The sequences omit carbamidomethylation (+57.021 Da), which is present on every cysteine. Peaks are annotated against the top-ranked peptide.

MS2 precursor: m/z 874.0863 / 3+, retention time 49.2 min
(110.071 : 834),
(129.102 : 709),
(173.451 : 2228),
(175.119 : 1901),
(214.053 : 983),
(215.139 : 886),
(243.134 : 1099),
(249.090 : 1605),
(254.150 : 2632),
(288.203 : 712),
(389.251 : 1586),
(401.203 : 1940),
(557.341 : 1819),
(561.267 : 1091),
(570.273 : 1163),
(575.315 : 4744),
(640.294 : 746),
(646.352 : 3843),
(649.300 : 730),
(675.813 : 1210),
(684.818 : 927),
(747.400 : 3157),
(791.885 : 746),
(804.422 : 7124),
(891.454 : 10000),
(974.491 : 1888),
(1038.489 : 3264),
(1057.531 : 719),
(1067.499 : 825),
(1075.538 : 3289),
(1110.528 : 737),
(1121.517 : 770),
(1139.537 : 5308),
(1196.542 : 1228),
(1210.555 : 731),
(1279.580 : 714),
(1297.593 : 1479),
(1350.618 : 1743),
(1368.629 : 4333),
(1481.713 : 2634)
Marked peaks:
| m/z | ion |
|---|---|
| 175.119 | y1 |
| 288.203 | y2 |
| 389.251 | y3 |
| 575.315 | y5 |
| 646.352 | y6 |
| 747.400 | y7 |
| 804.422 | y8 |
| 891.454 | y9 |
| 1038.489 | y10 |
| 1139.537 | y11 |
| 570.273 | y11++ |
| 1110.528 | y21++ |
| 401.203 | b4 |
| 1067.499 | b10 |
| 1196.542 | b11 |
| 1297.593 | b12 |
| 649.300 | b12++ |
| 1368.629 | b13 |
| 684.818 | b13++ |
| 1481.713 | b14 |
| 791.885 | b15++ |
| 974.491 | y10-CH4SO |
| 1075.538 | y11-CH4SO |
| 1121.517 | y11-H2O |
| 561.267 | y11-H2O++ |
| 254.150 | b3-H2O |
| 1279.580 | b12-H2O |
| 640.294 | b12-H2O++ |
| 1350.618 | b13-H2O |
| 675.813 | b13-H2O++ |
| 215.139 | int TI |
| 243.134 | int IE |
| 249.090 | int TM(+15.99) |
| 110.071 | H immonium |
Peptide: GTIEIDTAHEETAITM(+15.99)SGTAGETIR - near certain
Monoisotopic mass: 2619.2334 Da
Explained intensity: 91%
Bond coverage: 15 of 24
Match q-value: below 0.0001
Source protein: DNA-directed RNA polymerase subunit beta' (rpoC, A0AA86AKX5)
Species: Sulfurospirillum multivorans
Precursor neutral mass: 2619.237 Da

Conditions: The study covers Sulfurospirillum multivorans and Sulfurospirillum cavolei NBRC 109482. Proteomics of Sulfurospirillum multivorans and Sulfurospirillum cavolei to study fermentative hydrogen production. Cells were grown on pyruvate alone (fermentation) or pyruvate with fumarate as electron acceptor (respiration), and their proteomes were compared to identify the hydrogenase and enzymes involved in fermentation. Proteolysis was carried out with trypsin. Acquisition: HCD on Orbitrap Fusion.